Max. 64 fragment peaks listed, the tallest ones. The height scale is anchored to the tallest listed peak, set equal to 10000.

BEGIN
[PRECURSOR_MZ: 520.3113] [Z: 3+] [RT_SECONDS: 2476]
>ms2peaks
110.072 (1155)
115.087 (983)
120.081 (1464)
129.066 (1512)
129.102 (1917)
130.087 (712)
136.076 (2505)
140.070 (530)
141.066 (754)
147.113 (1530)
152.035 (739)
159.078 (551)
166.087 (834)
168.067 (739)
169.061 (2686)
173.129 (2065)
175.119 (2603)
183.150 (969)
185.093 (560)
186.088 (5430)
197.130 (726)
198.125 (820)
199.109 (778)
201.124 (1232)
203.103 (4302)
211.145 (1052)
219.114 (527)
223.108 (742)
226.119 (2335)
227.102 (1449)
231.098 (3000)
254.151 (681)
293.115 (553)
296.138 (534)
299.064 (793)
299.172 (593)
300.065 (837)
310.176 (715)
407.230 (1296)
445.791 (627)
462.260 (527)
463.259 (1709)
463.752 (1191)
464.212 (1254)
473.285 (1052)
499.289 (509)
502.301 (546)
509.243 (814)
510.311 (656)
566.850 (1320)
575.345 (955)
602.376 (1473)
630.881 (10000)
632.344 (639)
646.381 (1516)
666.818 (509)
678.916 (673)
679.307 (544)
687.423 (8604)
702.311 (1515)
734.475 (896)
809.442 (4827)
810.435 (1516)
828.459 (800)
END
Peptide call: GQLGALERPVLIHR, 99%
PTMs: none | Formula: C69H119N23O18 | Precursor error: +1.1 ppm | Explained intensity: 38% | Measured neutral mass: 1557.912 Da
Peak labels: 175.119: y1 +R | 734.475: y6 | 445.791: y7^2 +R | 510.311: y8^2 +E | 566.850: y9^2 +L | 602.376: y10^2 +A | 630.881: y11^2 +G | 687.423: y12^2 +L | 186.088: b2 +GQ | 299.172: b3 +L | 678.916: y12-17^2 | 169.061: b2-17 | 110.072: imm(H)

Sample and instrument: Taxonomy: Bos taurus. Experimental condition: strain: German Holstein; material: kidney cortex and medulla; medium: total mixed ration, 15% crude protein. Digestion: trypsin. Run on Q Exactive HF.